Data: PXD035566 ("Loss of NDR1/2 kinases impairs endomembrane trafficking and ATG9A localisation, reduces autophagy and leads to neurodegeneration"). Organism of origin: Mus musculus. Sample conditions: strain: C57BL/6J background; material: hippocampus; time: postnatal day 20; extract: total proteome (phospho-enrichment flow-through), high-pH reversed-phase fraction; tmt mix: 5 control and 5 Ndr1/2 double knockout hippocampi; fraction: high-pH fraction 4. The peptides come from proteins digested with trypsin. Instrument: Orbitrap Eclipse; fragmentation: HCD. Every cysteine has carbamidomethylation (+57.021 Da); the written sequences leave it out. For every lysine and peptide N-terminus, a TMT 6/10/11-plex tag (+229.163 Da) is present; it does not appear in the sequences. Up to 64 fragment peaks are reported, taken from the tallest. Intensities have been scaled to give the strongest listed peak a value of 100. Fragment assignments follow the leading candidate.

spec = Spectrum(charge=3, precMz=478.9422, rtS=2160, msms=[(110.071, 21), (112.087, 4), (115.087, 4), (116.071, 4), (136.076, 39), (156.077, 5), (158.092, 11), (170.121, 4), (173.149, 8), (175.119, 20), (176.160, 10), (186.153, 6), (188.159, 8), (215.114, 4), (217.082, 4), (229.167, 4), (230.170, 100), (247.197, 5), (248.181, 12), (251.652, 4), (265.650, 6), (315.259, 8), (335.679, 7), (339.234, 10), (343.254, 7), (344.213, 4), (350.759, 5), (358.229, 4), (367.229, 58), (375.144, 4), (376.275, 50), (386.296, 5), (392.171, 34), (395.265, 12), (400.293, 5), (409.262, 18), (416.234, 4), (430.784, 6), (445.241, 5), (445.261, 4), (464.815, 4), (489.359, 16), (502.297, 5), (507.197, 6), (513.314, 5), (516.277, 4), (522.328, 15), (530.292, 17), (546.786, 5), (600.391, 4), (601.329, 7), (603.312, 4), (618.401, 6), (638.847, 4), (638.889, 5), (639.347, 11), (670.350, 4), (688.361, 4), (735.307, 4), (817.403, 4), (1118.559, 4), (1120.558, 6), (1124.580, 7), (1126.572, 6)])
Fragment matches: 175.119 [y1], 392.171 [y3], 507.197 [y4], 735.307 [y6], 546.786 [y7++], 343.254 [b1], 350.759 [b2++], 400.293 [b3++], 464.815 [b4++], 522.328 [b5++], 158.092 [y1-NH3], 215.114 [y2-NH3], 375.144 [y3-NH3], 315.259 [a1], 112.087 [imm R-NH3], 230.170 [cleaved tag]
Top hit: IKVEDCGR, probability 0.99
Mods: only the fixed ones
Molecular formula: C55[13C]8H109N15[15N]2O18S
Calculated mass: 1433.8066 Da
Precursor error: -1.3 ppm
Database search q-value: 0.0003
Precursor neutral mass: 1433.805 Da
Order taken from the database: C6-G7
Another precursor seems to contribute: HYASEEIK/3 at m/z 478.94, with 376.275 [y1], 489.359 [y2], 530.292 [b2], 601.329 [b3], 618.401 [y3], 688.361 [b4], 817.403 [b5]